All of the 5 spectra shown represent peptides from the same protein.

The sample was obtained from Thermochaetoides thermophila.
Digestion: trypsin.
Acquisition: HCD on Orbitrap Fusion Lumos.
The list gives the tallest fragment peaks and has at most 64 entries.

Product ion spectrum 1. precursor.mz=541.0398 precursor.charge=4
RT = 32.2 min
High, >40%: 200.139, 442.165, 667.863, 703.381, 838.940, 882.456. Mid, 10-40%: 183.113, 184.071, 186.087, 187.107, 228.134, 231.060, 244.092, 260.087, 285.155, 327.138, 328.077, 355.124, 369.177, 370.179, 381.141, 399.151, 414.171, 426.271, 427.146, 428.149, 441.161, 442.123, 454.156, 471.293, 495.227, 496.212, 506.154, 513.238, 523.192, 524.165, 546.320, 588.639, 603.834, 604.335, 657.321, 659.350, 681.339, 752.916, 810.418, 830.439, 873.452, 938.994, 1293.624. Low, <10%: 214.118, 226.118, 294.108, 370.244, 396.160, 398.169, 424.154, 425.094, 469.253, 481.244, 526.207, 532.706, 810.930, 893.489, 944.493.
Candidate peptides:
  VANLSGDVAQDVVERHPQVK (0.99)
Identified fragments: y16 2+ at 882.456, y12 2+ at 703.381, y15 2+ at 838.940, y11 2+ at 667.863, NL-CO internal at 200.139, y13 2+ at 752.916, NL internal at 228.134, y10 2+ isotope at 604.335, y4 at 471.293, b7 at 657.321, y11-NH3 2+ at 659.350, b3 at 285.155, AN internal at 186.087, y10 2+ at 603.834, SGD internal at 260.087, y17 2+ at 938.994, QD internal at 244.092, y16 3+ at 588.639, y16-H2O 2+ at 873.452, y9 2+ at 546.320, PQ internal at 226.118, y7 at 893.489, y12 3+ at 469.253

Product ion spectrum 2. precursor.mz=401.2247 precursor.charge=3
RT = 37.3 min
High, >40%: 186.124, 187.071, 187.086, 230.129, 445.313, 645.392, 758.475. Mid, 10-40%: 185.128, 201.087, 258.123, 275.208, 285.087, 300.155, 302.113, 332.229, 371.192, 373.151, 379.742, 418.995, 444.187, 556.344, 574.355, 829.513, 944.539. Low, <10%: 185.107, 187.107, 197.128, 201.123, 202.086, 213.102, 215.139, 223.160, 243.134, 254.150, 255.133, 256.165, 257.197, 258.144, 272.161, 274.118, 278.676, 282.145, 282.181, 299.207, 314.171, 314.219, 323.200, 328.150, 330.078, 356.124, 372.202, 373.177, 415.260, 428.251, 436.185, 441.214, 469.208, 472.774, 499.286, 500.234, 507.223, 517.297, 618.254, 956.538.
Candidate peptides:
  AWDALAELGKK (0.99)
Identified fragments: y6 at 645.392, a2 at 230.129, y7 at 758.475, y4 at 445.313, DA internal at 187.071, GK internal at 186.124, y5 at 574.355, y3 at 332.229, b2 at 258.123, b3 at 373.151, DAL internal at 300.155, y7 2+ at 379.742, y8 at 829.513, AL internal at 185.128, WD internal at 302.113, y5-H2O at 556.344, DALA internal at 371.192, y9 at 944.539, y2 at 275.208, AE internal at 201.087, b4 at 444.187, LAE internal at 314.171, y9 2+ at 472.774, LGK internal at 299.207, y5-H2O 2+ at 278.676, EL internal at 243.134, ELGK internal at 428.251, EL-CO internal at 215.139, y8 2+ at 415.260, y6 2+ at 323.200, y2-H2O at 257.197, y3-H2O at 314.219, y4 2+ at 223.160, WD-CO internal at 274.118, ALA internal at 256.165

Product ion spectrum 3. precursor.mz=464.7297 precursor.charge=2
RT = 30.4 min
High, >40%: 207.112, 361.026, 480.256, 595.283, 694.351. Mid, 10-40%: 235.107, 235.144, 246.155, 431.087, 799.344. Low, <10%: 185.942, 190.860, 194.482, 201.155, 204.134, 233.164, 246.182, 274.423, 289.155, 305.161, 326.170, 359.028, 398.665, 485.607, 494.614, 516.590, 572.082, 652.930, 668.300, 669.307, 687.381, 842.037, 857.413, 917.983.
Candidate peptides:
  AYVDSAFR (0.99)
Identified fragments: a2 at 207.112, y6 at 694.351, y5 at 595.283, y4 at 480.256, b2 at 235.107, y2-NH3 at 305.161, y7 at 857.413

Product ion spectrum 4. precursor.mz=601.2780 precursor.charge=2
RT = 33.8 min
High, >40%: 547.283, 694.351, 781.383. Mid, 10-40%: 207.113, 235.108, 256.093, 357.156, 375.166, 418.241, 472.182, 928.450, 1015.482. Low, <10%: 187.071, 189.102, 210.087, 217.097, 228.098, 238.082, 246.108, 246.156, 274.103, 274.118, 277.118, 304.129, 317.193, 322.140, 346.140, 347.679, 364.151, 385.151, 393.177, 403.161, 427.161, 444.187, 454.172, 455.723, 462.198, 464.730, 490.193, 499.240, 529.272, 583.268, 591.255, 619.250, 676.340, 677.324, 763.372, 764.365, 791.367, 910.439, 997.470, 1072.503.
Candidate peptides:
  EGSFSFETAAR (0.99)
Identified fragments: y7 at 781.383, y6 at 694.351, y5 at 547.283, y4 at 418.241, y8 at 928.450, SF-CO internal at 207.113, b3-H2O at 256.093, y9 at 1015.482, SF internal at 235.108, y3 at 317.193, b5-H2O at 490.193, b3 at 274.103, y7-H2O at 763.372, SF-H2O internal at 217.097, b2 at 187.071, y9-H2O 2+ at 499.240, b4-H2O at 403.161, y10 at 1072.503, y2 at 246.156, y5-H2O at 529.272, SFS-H2O internal at 304.129, SFS internal at 322.140, y6-H2O at 676.340, FE internal at 277.118, a3 at 246.108, y9-H2O at 997.470, SFE internal at 364.151, y8-H2O at 910.439, y8-H2O 2+ at 455.723, y6 2+ at 347.679, SFE-H2O internal at 346.140, y8 2+ at 464.730, y6-NH3 at 677.324

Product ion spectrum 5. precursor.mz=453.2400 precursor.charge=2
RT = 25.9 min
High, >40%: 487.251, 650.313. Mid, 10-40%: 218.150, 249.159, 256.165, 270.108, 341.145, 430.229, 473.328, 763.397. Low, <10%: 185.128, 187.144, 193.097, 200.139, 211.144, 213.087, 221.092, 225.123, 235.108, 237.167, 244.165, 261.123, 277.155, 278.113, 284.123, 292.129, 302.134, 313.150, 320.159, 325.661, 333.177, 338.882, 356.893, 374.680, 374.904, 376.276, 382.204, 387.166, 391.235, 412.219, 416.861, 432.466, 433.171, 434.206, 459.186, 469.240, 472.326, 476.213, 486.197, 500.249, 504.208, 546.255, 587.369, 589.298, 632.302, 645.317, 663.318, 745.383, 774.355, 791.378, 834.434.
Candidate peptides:
  AALYGPDAK (0.99)
Identified fragments: y6 at 650.313, y5 at 487.251, y7 at 763.397, y2 at 218.150, y4 at 430.229, LY-CO internal at 249.159, b3 at 256.165, GPD internal at 270.108, GPDA internal at 341.145, YGPD internal at 433.171, y8 at 834.434, PD internal at 213.087, LY internal at 277.155, y5-H2O at 469.240, PDA internal at 284.123, y6-H2O at 632.302, y4-H2O at 412.219, y7 2+ at 382.204, y2-H2O at 200.139, AL internal at 185.128, y3 at 333.177, YG internal at 221.092, y6 2+ at 325.661, YG-CO internal at 193.097, y7-H2O at 745.383

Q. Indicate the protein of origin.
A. Uncharacterized protein (CTHT_0040010, G0S8Q9, Chaetomium thermophilum).

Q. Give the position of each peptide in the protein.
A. AYVDSAFR (117-124), EGSFSFETAAR (154-164), AWDALAELGKK (165-175), VANLSGDVAQDVVERHPQVK (176-195), AALYGPDAK (209-217).

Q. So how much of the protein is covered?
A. Coverage: 59 of 416 residues, 14%.